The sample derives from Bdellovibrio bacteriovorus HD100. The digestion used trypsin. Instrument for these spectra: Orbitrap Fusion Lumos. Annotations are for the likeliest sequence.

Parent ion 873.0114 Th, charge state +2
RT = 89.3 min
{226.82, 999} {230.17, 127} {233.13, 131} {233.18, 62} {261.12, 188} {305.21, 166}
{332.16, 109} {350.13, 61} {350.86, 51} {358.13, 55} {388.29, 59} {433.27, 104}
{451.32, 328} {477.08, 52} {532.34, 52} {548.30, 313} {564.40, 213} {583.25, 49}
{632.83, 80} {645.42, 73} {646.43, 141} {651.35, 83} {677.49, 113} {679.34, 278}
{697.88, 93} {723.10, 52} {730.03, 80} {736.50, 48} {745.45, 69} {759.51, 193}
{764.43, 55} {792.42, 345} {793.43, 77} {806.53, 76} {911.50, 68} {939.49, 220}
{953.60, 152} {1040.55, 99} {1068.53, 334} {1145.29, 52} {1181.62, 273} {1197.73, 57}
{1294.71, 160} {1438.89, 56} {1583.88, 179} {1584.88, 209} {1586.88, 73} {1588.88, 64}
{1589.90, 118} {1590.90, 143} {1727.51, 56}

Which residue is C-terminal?
K, that is, lysine.

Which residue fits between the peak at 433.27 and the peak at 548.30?
The interval measures 115.03 and matches aspartate (D), residue mass 115.03.

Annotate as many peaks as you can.
451.32 -> y1 +K[+304.2071]; 564.40 -> y2 +L; 677.49 -> y3 +I; 806.53 -> y4 +E; 953.60 -> y5 +F; 1197.73 -> y7 +MI; 433.27 -> b1 +[+304.2071]-Q; 548.30 -> b2 +D; 679.34 -> b3 +M; 792.42 -> b4 +I; 939.49 -> b5 +F; 1068.53 -> b6 +E; 1181.62 -> b7 +I; 1294.71 -> b8 +L; 651.35 -> a3; 764.43 -> a4; 911.50 -> a5; 1040.55 -> a6; 305.21 -> cleaved tag

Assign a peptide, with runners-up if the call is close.
#1 [+304.2071]-QDMIFEILK[+304.2071] (confident, 99%)

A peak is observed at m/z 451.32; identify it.
The ion y1 accounts for m/z 451.32: the last residue (K), charge 1+.

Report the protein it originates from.
Transcription termination factor Rho (rho, Q6MRL2), residues 196 to 204.